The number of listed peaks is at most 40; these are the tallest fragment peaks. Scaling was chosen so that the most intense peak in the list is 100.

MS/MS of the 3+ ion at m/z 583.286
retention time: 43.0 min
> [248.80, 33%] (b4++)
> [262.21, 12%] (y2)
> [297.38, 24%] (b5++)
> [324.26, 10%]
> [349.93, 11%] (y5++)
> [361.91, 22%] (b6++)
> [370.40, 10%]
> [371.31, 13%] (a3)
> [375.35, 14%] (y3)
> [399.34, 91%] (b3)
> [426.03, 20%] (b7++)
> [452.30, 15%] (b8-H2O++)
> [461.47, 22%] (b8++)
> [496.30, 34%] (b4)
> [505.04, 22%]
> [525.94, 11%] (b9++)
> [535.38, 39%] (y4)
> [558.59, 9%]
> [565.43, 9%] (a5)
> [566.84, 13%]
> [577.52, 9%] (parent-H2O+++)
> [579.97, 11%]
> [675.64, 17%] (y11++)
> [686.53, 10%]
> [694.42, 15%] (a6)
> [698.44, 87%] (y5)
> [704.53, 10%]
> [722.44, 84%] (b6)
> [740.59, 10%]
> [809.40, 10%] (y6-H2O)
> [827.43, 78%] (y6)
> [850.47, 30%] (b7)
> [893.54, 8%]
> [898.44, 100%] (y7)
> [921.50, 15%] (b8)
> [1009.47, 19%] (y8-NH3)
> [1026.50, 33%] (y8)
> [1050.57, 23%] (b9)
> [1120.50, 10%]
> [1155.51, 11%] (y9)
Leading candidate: RELPPEQAEYC[Carbamidomethyl]ISR
Certainty: very strong
Could also be: none
PTMs: carbamidomethylation on C11 | Share of listed intensity explained: 88% | Bonds covered: 10 of 13 | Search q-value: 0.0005 | Protein match: Alpha-actinin-3 (ACTN3, A0A6J0V847) | Position in protein: 854-867 | Species: Pogona vitticeps | Precursor neutral mass: 1746.836 Da | Order not shown by the fragments: R1-L3, S13-R14

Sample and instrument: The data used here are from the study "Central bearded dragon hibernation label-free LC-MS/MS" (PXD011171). Derived from Pogona vitticeps. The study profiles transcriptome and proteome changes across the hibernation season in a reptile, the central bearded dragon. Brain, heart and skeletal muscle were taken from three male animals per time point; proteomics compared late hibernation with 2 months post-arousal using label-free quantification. Protein digestion was performed with trypsin. Measurements were performed with Orbitrap Fusion Lumos as the instrument. Fragment tolerance: 0.5 m/z.